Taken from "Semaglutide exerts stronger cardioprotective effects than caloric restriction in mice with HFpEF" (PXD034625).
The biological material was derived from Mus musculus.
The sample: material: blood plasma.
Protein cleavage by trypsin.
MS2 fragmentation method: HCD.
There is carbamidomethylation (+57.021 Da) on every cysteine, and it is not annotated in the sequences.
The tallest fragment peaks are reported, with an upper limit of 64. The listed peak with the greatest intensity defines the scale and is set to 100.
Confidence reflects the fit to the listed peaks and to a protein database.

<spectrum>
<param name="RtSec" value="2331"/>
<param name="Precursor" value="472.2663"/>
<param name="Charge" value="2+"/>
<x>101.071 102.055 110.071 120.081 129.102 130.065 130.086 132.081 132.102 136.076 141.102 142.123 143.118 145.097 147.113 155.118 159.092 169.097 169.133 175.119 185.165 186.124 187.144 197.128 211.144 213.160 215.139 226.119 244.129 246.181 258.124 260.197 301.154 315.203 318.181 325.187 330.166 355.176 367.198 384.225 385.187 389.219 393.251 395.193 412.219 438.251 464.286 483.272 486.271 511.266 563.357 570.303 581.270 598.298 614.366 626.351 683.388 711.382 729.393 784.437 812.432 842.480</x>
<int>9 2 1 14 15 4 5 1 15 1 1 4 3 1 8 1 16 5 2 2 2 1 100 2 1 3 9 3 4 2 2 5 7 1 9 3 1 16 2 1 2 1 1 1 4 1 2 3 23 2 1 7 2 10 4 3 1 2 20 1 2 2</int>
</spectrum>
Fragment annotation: 132.10 is y1 +L; 318.18 is y2 +W; 389.22 is y3 +A; 486.27 is y4 +P; 614.37 is y5 +K; 729.39 is y6 +D; 842.48 is y7 +I; 215.14 is b2 +TI; 330.17 is b3 +D; 626.35 is b6 +KPA; 812.43 is b7 +W; 711.38 is y6-H2O; 197.13 is b2-H2O; 187.14 is a2; 784.44 is a7; 141.10 is int(PA-CO); 169.10 is int(PA); 244.13 is int(DK); 258.12 is int(AW); 355.18 is int(PAW); 412.22 is int(DKPA); 483.27 is int(KPAW); 159.09 is W immonium
Potential peptides:
1. TIDKPAWL [very strong, 99%]
Elemental formula: C45H70N10O12
Calculated mass: 942.5175 Da
Error: +0.6 ppm
Explained intensity: 64%
From protein: Ceruloplasmin (Cp, Q61147)
Taxon: Mus musculus
Order not fixed by the main ion series: none